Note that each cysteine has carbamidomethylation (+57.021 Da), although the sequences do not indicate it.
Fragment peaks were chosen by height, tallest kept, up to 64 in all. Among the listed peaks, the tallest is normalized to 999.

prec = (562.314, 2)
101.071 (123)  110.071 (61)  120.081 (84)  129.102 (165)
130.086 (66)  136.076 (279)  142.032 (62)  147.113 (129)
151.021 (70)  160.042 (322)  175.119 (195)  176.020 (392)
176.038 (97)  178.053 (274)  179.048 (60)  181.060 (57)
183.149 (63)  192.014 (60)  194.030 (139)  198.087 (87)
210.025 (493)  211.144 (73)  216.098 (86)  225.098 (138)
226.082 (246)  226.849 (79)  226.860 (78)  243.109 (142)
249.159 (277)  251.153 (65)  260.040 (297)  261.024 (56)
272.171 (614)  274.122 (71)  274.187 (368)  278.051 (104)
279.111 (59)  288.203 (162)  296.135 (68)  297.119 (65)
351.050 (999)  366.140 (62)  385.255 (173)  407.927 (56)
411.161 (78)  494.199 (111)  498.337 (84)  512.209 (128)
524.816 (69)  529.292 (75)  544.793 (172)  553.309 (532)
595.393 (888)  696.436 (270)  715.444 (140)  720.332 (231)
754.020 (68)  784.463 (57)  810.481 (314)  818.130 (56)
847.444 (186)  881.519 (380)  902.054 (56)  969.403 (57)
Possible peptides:
* QNANTPILPR (0.99)
Elemental formula: C48H82N16O15
Calculated mass: 1122.6146 Da
Matched intensity: 38%
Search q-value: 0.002
Neutral mass: 1122.613 Da
Specificity: one end was not made by the enzyme
Annotation: {"595.393": "y5", "272.171": "y2", "553.309": "precursor-H2O^2", "881.519": "y8", "810.481": "y7", "696.436": "y6", "226.082": "b2-NH3", "175.119": "y1", "385.255": "y3", "243.109": "b2", "225.098": "b2-H2O", "512.209": "b5-NH3", "101.071": "a1", "498.337": "y4", "411.161": "b4-NH3", "296.135": "b3-H2O", "297.119": "b3-NH3"}

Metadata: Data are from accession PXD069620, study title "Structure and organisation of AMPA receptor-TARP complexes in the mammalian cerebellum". The sample originates from Sus scrofa domesticus. Native AMPA receptor complexes were purified from pig cerebellar synaptosomes with a GluA4-selective nanobody and analysed by label-free semi-quantitative proteomics to define core subunit and auxiliary subunit (TARP) composition. Triplicate purifications compared digitonin solubilisation, solubilisation with LMNG, and digitonin solubilisation after immunodepletion of GluA2. Conditions of this sample: material: cerebellar synaptosome AMPA receptor complexes; treatment: GluA4 nanobody (Nb74) pull-down. Enzymatic digestion was performed using trypsin. Mass spectrometer Q Exactive Plus, fragmentation HCD.